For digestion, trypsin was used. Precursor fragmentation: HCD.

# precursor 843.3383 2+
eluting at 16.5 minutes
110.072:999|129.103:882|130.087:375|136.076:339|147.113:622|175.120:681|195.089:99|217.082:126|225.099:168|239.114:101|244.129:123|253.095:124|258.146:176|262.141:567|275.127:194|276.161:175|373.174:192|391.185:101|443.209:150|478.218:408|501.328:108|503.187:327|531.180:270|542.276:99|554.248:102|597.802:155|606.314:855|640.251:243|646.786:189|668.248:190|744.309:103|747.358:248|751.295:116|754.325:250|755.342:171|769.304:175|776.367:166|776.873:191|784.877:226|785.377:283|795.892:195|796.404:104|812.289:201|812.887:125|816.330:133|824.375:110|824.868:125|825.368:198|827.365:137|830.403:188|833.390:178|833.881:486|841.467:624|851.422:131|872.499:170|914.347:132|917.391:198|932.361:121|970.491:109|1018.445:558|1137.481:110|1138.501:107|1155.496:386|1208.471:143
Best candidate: YDDHHTYFESEDK, 99%
PTMs: none
Explained intensity: 52%
Cleavages seen: 9 of 12
Observed mass: 1684.662 Da
Order taken from the database: Y1-D3, F8-E9
Marked peaks:
110.072:999 imm H|129.103:882 y1-H2O|130.087:375 y1-NH3|136.076:339 imm Y|147.113:622 y1|175.120:681 ?|195.089:99 ?|217.082:126 ES internal|225.099:168 DH-CO internal|239.114:101 HT internal|244.129:123 y2-H2O|253.095:124 DH internal|258.146:176 ?|262.141:567 y2|275.127:194 HH internal|276.161:175 ?|373.174:192 y3-H2O|391.185:101 y3|443.209:150 ?|478.218:408 y4|501.328:108 ?|503.187:327 ?|531.180:270 b4|542.276:99 ?|554.248:102 ?|597.802:155 ?|606.314:855 ?|640.251:243 a5|646.786:189 y10(2+)|668.248:190 b5|744.309:103 ?|747.358:248 ?|751.295:116 b6-H2O|754.325:250 y6|755.342:171 ?|769.304:175 b6|776.367:166 ?|776.873:191 ?|784.877:226 ?|785.377:283 ?|795.892:195 ?|796.404:104 ?|812.289:201 ?|812.887:125 ?|816.330:133 ?|824.375:110 ?|824.868:125 ?|825.368:198 ?|827.365:137 ?|830.403:188 ?|833.390:178 ?|833.881:486 ?|841.467:624 ?|851.422:131 ?|872.499:170 ?|914.347:132 b7-H2O|917.391:198 y7|932.361:121 b7|970.491:109 ?|1018.445:558 y8|1137.481:110 y9-H2O|1138.501:107 ?|1155.496:386 y9|1208.471:143 b9